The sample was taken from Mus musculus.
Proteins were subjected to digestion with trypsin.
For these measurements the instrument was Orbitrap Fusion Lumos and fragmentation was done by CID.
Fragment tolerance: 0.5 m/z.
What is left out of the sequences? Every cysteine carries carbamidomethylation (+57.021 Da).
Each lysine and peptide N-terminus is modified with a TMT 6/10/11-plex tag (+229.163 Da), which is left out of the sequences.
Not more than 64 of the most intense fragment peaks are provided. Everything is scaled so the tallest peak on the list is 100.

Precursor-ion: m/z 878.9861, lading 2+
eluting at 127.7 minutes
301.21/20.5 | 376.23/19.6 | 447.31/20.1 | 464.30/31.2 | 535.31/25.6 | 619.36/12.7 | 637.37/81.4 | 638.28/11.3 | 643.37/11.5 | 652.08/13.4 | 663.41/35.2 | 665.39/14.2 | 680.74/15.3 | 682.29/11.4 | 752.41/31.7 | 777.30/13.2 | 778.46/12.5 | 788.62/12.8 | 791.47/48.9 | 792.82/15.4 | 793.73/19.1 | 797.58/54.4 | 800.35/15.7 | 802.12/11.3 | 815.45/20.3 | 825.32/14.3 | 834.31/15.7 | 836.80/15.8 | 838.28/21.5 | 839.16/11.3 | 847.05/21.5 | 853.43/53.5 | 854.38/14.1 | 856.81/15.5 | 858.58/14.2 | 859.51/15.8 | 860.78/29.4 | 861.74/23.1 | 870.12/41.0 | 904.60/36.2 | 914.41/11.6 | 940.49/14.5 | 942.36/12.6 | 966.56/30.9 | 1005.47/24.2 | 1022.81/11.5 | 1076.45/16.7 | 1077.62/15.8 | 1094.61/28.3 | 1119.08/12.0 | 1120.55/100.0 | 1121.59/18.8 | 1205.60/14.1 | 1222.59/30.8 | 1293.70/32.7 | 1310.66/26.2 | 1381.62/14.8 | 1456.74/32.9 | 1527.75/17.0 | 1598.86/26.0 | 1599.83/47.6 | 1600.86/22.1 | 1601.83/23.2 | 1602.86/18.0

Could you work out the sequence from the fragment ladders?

The precursor ion (m/z 878.9861, charge 2+) has a neutral mass of 1755.958 Da.

The y-ion series, read from the C-terminus, with a start of 19.018 (water plus a proton):
y1 376.23: +357.21 = K(+229.16)
y2 447.31: +71.08 = A
y? 637.37: +190.06 = an unread stretch
y? 752.41: +115.04 = D
y? 853.43: +101.02 = T
y? 966.56: +113.13 = L/I
y? 1094.61: +128.05 = Q
y? 1222.59: +127.98 = Q
y? 1293.70: +71.11 = A
y? 1456.74: +163.04 = Y
From the end of the y ladder to the whole peptide (MH+): 300.22 = A with the terminal +229.16

From the N-terminus, the b series, with one proton (1.007) as its origin:
b1 301.21: +300.20 = A with the terminal +229.16
b2 464.30: +163.09 = Y
b3 535.31: +71.01 = A
b4 663.41: +128.10 = Q
b5 791.47: +128.06 = Q
b6 904.60: +113.13 = L/I
b7 1005.47: +100.87 = T
b8 1120.55: +115.08 = D
b? 1310.66: +190.11 = an unread stretch
b? 1381.62: +70.96 = A
Beyond the last b ion, up to the whole peptide (MH+, less water): 357.33 = K(+229.16)

These steps get as far as AYAQQLTD[gap 190.11]AK, leaving the gaps open. Leu and Ile weigh the same, so both are written L.

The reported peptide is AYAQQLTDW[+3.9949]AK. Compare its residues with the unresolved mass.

W[+3.9949] weighs 190.074, for the gap of 190.11.
The whole peptide comes to 1755.956 Da, against 1755.958 measured.

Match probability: 0.90
Peak identities:
- 376.23: y1
- 447.31: y2
- 637.37: y3
- 752.41: y4
- 853.43: y5
- 966.56: y6
- 1094.61: y7
- 1222.59: y8
- 1293.70: y9
- 1456.74: y10
- 301.21: b1
- 464.30: b2
- 535.31: b3
- 663.41: b4
- 791.47: b5
- 904.60: b6
- 1005.47: b7
- 1120.55: b8
- 1310.66: b9
- 1381.62: b10
- 619.36: y3-H2O
- 1205.60: y8-NH3
- 870.12: parent-H2O++
- 638.28: y3 M+1
- 854.38: y5 M+1
- 1121.59: b8 M+1